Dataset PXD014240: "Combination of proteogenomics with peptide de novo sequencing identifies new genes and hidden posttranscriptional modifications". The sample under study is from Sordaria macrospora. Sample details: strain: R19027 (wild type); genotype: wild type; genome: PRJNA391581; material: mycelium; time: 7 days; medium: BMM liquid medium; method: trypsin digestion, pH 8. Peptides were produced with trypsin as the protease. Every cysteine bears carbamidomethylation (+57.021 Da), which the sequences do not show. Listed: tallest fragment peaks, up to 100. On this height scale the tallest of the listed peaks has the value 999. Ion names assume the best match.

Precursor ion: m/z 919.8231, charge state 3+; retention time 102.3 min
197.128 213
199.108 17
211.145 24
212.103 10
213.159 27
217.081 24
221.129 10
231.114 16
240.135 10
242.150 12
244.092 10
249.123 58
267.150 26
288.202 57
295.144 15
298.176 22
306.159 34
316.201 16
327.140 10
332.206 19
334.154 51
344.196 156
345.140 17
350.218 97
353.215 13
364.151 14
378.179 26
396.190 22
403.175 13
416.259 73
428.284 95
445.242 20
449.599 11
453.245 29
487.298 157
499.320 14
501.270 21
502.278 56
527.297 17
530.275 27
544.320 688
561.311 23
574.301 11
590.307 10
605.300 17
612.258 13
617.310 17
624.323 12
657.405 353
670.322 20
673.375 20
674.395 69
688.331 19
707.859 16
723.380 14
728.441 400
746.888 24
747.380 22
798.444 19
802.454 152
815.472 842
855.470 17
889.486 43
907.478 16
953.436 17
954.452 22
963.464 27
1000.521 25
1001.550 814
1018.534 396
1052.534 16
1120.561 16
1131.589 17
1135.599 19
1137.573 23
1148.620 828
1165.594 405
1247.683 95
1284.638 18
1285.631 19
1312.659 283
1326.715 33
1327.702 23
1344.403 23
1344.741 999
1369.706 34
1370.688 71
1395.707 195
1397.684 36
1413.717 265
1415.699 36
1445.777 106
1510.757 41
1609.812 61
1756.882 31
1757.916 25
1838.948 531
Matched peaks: 1344.74 [y12], 815.47 [y8], 1148.62 [y10], 1001.55 [y9], 544.32 [y5], 1165.59 [b10], 728.44 [y7], 1018.53 [b9], 657.41 [y6], 1312.66 [b11], 1413.72 [b12], 197.13 [int(PV)], 1395.71 [b12-H2O], 487.30 [y4], 344.20 [int(PVF)], 802.45 [b7], 1445.78 [y13], 350.22 [b3], 1247.68 [y11], 416.26 [y3], 674.40 [b6], 1609.81 [b14], 249.12 [int(FT)], 288.20 [y2], 334.15 [int(FW)], 889.49 [b8], 1510.76 [b13], 306.16 [int(FW-CO)], 1326.72 [y12-H2O], 1756.88 [b15], 453.25 [int(PNLQ)], 530.28 [int(PVFW)], 213.16 [b2], 267.15 [int(FF-CO)], 378.18 [int(FFT-H2O)], 1000.52 [b9-H2O], 746.89 [b13-H2O^2], 217.08 [int(SE)], 561.31 [b5], 1327.70 [y12-NH3], 298.18 [int(TPV)], 396.19 [int(FFT)], 747.38 [b13-NH3^2], 445.24 [b8^2], 332.21 [b3-H2O], 798.44 [y8-NH3], 1131.59 [y10-NH3], 199.11 [int(TP)], 527.30 [y5-NH3], 345.14 [int(QSE)], 617.31 [int(PVFWS)], 231.11 [int(FT-H2O)], 295.14 [int(FF)], 364.15 [int(SEF)], 242.15 [int(LQ)], 574.30 [b10-H2O^2], 221.13 [int(FT-CO)], 212.10 [int(PN)]
Sequences that fit: {"IVHPNLQSEFFTPVFWSALGAQLR": "99%"}
PTMs: none
Elemental formula: C131H193N33O33
Calculated monoisotopic mass: 2756.4439 Da
Explained intensity: 86%
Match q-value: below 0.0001
Protein: Rieske domain-containing protein (SMACR_09295, A0A8S9A1D5)
Location: 499-522
Taxon: Sordaria macrospora
Observed mass: 2756.447 Da